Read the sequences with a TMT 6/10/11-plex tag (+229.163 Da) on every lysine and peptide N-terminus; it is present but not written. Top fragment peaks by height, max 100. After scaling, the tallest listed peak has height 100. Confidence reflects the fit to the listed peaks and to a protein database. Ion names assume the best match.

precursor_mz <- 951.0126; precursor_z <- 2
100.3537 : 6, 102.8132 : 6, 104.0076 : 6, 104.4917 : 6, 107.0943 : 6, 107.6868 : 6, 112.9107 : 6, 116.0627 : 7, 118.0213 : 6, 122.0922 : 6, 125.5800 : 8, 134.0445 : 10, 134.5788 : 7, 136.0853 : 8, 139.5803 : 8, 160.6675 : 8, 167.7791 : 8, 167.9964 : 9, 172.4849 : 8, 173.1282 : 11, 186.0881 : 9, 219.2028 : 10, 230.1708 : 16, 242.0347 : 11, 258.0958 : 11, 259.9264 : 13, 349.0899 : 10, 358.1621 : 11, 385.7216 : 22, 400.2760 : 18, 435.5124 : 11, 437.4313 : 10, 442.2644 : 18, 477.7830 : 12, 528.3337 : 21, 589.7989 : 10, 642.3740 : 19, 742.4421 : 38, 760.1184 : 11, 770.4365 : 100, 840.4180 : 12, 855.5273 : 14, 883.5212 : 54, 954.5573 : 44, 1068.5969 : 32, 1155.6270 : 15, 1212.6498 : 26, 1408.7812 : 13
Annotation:
134.0445 y1
400.2760 b2
528.3337 b3
642.3740 b4
770.4365 b5
883.5212 b6
954.5573 b7
1068.5969 b8
1155.6270 b9
1212.6498 b10
358.1621 y3-H2O
1408.7812 b12-H2O
742.4421 a5
855.5273 a6
186.0881 int AN
230.1708 cleaved tag
First choice: GLQNQIANSGLTVELD
Est. probability: 99%
Next best: none in contention
Molecular formula: C78[13C]4H138N21[15N]O29 | Precursor error: +0.1 ppm | Intensity explained: 60% | Bonds covered: 10 of 15 | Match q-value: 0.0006 | Measured neutral mass: 1900.011 Da | Specificity: one end was not made by the enzyme | Residues the ladder does not order: G1-L2, L11-L15

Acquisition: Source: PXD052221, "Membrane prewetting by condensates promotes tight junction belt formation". The sample under study is from Canis lupus familiaris. Sample details: strain: MDCK-II. Enzyme used for proteolysis: trypsin. Analysis was carried out on Orbitrap Fusion Lumos.